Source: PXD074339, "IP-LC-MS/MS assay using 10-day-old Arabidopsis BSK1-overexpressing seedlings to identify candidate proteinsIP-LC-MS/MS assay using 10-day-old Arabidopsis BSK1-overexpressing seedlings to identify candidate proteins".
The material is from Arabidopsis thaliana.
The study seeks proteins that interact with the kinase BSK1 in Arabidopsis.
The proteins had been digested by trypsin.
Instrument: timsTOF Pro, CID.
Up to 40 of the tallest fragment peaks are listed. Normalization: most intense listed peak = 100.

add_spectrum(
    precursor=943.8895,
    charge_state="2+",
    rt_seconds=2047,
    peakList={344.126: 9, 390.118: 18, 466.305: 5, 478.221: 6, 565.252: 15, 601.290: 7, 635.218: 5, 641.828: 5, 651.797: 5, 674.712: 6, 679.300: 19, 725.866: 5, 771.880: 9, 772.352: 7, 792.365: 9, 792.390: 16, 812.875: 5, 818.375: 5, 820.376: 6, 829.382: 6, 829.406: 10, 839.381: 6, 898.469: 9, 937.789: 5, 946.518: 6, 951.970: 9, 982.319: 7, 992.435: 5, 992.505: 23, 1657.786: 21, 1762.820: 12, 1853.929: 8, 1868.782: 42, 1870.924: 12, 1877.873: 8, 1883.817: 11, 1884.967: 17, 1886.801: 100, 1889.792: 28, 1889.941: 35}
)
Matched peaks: 390.118 [b3], 478.221 [y4], 565.252 [y5], 679.300 [y6], 792.365 [y7], 982.319 [b8], 992.505 [y9], 1886.801 [p]
Rank 1: C[+57.0215]NDFDENSILNSEDSK
Certainty: probable, 90%
Lower-ranked matches: none found
Formula: C75H115N21O34S
Calculated mass: 1885.7636 Da
Error: +0.4 ppm
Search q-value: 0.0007